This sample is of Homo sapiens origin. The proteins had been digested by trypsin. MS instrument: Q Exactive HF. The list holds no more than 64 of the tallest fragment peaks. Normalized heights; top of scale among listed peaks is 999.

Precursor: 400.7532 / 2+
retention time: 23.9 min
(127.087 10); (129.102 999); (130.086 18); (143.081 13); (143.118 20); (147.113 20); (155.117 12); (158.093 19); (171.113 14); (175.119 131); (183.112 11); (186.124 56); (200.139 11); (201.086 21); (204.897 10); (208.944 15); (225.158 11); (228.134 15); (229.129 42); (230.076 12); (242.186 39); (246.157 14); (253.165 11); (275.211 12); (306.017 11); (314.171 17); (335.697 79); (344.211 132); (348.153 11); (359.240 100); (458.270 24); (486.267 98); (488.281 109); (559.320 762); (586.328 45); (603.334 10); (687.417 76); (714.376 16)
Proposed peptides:
* LKAEIAR: 99%
Modifications: none
Elemental formula: C35H65N11O10
Monoisotopic mass: 799.4916 Da
Residues the ladder does not order: none
Ion assignments: {"y1": 175.119, "y2": 246.157, "y3": 359.240, "y4": 488.281, "y5": 559.320, "y6": 687.417, "y6(2+)": 344.211, "b2": 242.186, "y1-17": 158.093, "y2-17": 229.129, "y6-17(2+)": 335.697, "b2-17": 225.158, "int. KA": 200.139, "int. AE": 201.086, "int. AEI": 314.171}